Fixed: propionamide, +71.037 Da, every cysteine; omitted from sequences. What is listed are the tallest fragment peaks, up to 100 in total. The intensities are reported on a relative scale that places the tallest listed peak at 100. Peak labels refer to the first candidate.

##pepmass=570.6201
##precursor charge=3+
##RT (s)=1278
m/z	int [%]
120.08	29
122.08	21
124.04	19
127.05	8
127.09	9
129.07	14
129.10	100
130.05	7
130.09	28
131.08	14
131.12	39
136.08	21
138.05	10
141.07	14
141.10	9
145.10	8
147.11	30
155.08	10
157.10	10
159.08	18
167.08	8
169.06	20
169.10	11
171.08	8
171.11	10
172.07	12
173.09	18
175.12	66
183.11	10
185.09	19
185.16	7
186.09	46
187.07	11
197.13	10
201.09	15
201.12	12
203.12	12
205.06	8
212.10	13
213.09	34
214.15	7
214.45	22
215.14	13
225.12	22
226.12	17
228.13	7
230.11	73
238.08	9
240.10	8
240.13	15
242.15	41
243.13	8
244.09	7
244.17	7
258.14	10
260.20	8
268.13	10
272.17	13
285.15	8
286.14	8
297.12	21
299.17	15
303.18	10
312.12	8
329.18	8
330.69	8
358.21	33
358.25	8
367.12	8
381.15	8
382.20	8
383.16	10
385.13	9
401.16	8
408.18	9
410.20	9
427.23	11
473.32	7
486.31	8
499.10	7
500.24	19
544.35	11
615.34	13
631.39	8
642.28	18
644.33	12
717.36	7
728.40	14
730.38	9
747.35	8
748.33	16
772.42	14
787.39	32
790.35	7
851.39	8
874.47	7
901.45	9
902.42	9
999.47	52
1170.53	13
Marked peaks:
147.11,y1 +K
131.08,y2(2+) +N
358.21,y3 +P
486.31,y4 +K
615.34,y5 +E
730.38,y6 +D
787.39,y7 +G
902.42,y8 +D
999.47,y9 +P
500.24,y9(2+)
1170.53,y11 +GN
242.15,b2 +LQ
299.17,b3 +G
427.23,b4 +Q
129.10,y1-H2O
130.09,y1-NH3
225.12,b2-NH3
410.20,b4-NH3
214.15,a2
285.15,internal IGN
382.20,internal IGNP
642.28,internal PDGDEK
Sequences that fit:
- LQGQIGNPDGDEKPNK (99%)
PTMs: none | Calculated monoisotopic mass: 1708.8380 Da | Share of listed intensity explained: 32% | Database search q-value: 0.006 | From protein: fructose-bisphosphate aldolase (PANT1444_LOCUS12377, A0A7S0HSB2) | Position in protein: 346-361 | Precursor neutral mass: 1708.838 Da | Order taken from the database: L1-Q2, G6-N7

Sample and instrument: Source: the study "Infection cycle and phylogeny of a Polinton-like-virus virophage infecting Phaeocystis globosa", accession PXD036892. Viral lysates: SDS lysis, SDS-PAGE and in-gel trypsin digestion, 60 min gradient. Cells: SDS lysis, bead beating and sonication, S-Trap in-solution trypsin digestion, 120 min gradient. Nano-LC-MS/MS on Q Exactive Plus or HF, positive mode, data-dependent HCD. Sample conditions: method: Q Exactive HF. Digestion of the proteins employed trypsin. Ions fragmented via HCD.